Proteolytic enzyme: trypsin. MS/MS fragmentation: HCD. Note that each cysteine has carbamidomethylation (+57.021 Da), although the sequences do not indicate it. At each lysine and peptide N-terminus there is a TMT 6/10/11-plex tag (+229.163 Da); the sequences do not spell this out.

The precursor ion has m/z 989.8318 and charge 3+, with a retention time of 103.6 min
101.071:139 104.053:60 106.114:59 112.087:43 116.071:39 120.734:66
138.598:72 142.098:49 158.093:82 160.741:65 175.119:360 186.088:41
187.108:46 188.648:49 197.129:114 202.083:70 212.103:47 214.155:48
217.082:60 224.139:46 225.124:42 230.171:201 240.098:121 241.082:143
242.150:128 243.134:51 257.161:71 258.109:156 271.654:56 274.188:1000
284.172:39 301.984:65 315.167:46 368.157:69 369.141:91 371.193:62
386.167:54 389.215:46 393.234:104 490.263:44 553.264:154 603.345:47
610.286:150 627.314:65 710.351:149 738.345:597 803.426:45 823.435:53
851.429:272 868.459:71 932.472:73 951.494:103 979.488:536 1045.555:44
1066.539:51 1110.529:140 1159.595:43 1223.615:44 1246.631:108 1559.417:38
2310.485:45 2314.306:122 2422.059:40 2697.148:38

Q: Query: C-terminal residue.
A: The residue is arginine (R).

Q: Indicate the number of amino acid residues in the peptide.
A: The peptide has 23 residues.

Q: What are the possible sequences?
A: YCGQLQMIQEQISNLEAQ[+0.9840]ITDVR
Confidence: 0.98

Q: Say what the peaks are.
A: 175.119 is y1+; 274.188 is y2+; 389.215 is y3+; 490.263 is y4+; 603.345 is y5+; 803.426 is y7+; 932.472 is y8+; 1045.555 is y9+; 1159.595 is y10+; 1246.631 is y11+; 393.234 is b1+; 553.264 is b2+; 610.286 is b3+; 738.345 is b4+; 851.429 is b5+; 979.488 is b6+; 1110.529 is b7+; 1223.615 is b8+; 158.093 is y1-NH3+; 257.161 is y2-NH3+; 710.351 is a4+; 823.435 is a5+; 951.494 is a6+; 186.088 is internal GQ; 202.083 is internal SN; 214.155 is internal QL-CO; 217.082 is internal TD; 225.124 is internal LE-H2O; 240.098 is internal QE-H2O; 242.150 is internal QL; 243.134 is internal LE; 258.109 is internal QE; 315.167 is internal ISN; 368.157 is internal QEQ-H2O; 371.193 is internal IQE; 386.167 is internal QEQ; 101.071 is imm(Q); 104.053 is imm(M); 112.087 is imm(R-NH3); 230.171 is intact tag

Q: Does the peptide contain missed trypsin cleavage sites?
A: Count: 0.

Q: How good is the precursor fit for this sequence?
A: We calculate m/z 989.8300, so the error is +1.9 ppm.